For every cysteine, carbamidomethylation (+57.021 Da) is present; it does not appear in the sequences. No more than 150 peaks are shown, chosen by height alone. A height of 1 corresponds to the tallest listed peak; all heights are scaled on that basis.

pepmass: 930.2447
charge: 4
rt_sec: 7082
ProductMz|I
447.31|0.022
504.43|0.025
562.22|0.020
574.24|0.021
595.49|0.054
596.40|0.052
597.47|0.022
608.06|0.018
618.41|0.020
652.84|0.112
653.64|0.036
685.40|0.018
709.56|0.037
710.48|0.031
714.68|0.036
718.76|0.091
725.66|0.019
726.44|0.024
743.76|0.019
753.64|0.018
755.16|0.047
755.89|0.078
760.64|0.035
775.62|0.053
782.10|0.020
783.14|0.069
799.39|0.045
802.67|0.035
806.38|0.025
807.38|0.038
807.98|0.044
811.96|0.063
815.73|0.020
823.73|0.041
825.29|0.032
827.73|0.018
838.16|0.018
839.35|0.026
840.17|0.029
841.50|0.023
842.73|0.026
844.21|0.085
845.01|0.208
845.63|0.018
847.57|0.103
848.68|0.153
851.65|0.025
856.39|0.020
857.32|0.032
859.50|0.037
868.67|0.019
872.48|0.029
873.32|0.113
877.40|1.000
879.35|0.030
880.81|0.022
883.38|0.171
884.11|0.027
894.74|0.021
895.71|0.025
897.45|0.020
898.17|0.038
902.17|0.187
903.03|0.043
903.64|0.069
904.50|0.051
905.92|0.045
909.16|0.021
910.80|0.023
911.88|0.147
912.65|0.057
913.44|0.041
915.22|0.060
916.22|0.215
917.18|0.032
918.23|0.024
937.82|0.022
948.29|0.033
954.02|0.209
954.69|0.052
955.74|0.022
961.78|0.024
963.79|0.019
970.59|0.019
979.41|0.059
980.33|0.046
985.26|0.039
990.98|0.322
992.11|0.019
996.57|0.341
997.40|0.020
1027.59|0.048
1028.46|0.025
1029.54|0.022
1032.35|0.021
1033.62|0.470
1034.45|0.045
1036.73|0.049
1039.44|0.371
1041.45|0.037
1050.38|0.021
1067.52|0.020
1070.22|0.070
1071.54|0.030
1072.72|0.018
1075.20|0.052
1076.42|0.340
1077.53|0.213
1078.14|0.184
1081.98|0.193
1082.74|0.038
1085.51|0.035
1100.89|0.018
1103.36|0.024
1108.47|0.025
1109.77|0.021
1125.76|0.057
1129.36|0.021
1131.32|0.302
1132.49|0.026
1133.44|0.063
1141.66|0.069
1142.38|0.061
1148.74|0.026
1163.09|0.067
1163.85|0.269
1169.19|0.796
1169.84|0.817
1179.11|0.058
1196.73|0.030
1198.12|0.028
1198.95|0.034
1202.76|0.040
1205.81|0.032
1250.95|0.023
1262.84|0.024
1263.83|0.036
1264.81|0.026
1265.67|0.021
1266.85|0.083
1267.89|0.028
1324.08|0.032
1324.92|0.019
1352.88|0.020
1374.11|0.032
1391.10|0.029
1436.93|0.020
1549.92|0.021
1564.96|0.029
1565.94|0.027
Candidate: LVDFQQQIVDHIQPVK[Label:13C(6)15N(2)]QEFIPAER[Label:13C(6)15N(4)]DEALVER[Label:13C(6)15N(4)] (99%)
Formula: C147[13C]18H261N35[15N]10O51; Precursor mass error: -0.6 ppm; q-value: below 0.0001; Protein: Polyribonucleotide nucleotidyltransferase (pnp, A6QGH3); Location: 215-245; Residues the ladder does not order: L1-V2, H11-K16, E18-I20, P21-D25, E26-R31
Marked peaks: 1169.19 (y29+++), 1039.44 (y26+++), 996.57 (y25+++), 1131.32 (y28+++), 916.22 (y23+++), 954.02 (y24+++ or b24-H2O+++), 845.01 (y21+++), 1081.98 (y27+++), 883.38 (y22+++), 911.88 (y15++), 652.84 (y11++), 847.57 (y14++), 1266.85 (y21++), 859.50 (b7), 1071.54 (b9), 726.44 (y6), 1072.72 (b9 13C)

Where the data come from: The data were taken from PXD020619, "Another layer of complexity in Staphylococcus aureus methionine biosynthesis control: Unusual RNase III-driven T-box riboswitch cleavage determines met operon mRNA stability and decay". Sample organism: Staphylococcus aureus subsp. aureus str. Newman. Digestion: trypsin. Peptide fragmentation: CID. Expect fragment mass errors of up to 0.5 m/z.